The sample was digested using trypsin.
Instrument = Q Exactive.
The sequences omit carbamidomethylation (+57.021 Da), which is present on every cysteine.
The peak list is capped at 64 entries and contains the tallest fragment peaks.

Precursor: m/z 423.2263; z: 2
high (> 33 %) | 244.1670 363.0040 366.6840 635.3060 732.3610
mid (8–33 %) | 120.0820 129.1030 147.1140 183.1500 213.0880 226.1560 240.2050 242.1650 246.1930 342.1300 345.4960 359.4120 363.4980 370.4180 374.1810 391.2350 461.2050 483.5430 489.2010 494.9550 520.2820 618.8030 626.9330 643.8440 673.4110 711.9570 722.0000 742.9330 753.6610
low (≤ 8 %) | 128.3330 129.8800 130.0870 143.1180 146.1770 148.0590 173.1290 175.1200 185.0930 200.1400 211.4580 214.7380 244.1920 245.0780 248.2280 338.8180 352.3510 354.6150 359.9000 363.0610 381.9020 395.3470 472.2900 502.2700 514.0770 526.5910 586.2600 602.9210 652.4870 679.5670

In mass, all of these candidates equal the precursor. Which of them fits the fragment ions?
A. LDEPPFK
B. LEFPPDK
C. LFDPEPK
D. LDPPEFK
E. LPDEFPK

Candidate E.

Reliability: high
Matched peaks: 120.08 [imm. F] | 129.10 [y1-18] | 130.09 [y1-17] | 147.11 [y1] | 183.15 [a2] | 226.16 [y2-18] | 244.17 [y2] | 342.13 [int. PDE] | 366.68 [y6(2+)] | 391.24 [y3] | 489.20 [int. PDEF] | 502.27 [y4-18] | 520.28 [y4] | 635.31 [y5] | 732.36 [y6]